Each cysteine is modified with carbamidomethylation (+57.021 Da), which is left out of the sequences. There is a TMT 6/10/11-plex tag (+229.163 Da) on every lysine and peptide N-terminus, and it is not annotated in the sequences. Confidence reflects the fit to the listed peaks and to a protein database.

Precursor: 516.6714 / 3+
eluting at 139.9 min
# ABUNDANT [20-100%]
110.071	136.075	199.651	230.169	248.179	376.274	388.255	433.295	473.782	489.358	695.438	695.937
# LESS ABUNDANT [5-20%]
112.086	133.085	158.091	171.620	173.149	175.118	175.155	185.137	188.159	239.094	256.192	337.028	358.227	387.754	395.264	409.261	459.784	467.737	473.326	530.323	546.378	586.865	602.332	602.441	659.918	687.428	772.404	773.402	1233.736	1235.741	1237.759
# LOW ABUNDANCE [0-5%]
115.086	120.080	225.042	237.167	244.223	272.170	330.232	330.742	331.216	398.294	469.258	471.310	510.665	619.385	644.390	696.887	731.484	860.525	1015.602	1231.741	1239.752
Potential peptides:
  TKEELLK - 0.99
Elemental formula: C62[13C]12H129N12[15N]3O19
Calculated monoisotopic mass: 1546.9903 Da
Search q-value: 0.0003
Order not shown by the fragments: none
Identified fragments:
mz,ion
376.27,y1
489.36,y2
602.44,y3
731.48,y4
860.53,y5
331.22,b1
409.26,b3(2+)
473.78,b4(2+)
530.32,b5(2+)
586.87,b6(2+)
510.67,precursor-18(3+)
230.17,intact tag

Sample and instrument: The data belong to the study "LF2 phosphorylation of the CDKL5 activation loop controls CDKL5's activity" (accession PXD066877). Species of origin: Chlamydomonas reinhardtii. The sample: method: TMT 6-plex, Q Exactive Plus. The peptides come from proteins digested with trypsin. Ions fragmented via HCD.